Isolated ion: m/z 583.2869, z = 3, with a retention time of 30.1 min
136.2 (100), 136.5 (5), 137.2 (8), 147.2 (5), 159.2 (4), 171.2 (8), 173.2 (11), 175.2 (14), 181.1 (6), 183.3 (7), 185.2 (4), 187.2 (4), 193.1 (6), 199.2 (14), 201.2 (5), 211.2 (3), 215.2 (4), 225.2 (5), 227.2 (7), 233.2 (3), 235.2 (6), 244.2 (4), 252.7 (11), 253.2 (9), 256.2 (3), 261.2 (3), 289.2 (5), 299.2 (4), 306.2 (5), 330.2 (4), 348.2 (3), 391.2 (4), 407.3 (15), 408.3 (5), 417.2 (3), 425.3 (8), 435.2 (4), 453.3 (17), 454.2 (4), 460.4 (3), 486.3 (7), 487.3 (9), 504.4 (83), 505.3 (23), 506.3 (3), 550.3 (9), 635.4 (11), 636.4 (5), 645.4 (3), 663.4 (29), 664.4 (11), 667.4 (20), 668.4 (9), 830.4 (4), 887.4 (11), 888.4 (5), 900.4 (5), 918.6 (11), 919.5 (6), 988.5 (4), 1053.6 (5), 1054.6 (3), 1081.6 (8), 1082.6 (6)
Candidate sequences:
#1 SLDHPIPTGYYPTMR (prob. 99%)
Elemental formula: C79H118N20O23S
Theoretical neutral mass: 1746.8399 Da
Precursor error: -0.6 ppm
Matched intensity: 75%
Bonds covered: 12 of 14
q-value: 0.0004
Organism: Apis mellifera
Stretches of unproven order: S1-L2, D3-H4
Fragment matches: 136.2 = imm(Y); 504.4 = y4; 663.4 = b6; 505.3 = y4 iso1; 667.4 = y5; 453.3 = b4; 407.3 = y3; 175.2 = y1; 918.6 = b9; 635.4 = a6; 887.4 = y7; 664.4 = b6 iso1; 173.2 = a2; 252.7 = y4^2; 550.3 = b5; 487.3 = y4-17; 668.4 = y5 iso1; 425.3 = a4; 1081.6 = b10; 227.2 = b4^2; 183.3 = b2-18; 1082.6 = b10 iso1; 919.5 = b9 iso1; 408.3 = y3 iso1; 289.2 = y2-17; 306.2 = y2; 888.4 = y7 iso1; 201.2 = b2; 830.4 = y6; 454.2 = b4 iso1; 988.5 = y8; 645.4 = b6-18

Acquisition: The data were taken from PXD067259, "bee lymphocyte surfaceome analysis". The sample under study is from Apis mellifera. Sample details: material: hemocytes; extract: cell-surface tryptic shaving peptides. Proteolysis: trypsin. Setup: Orbitrap Exploris 240, HCD. Fragment m/z values are accurate only to about 0.5.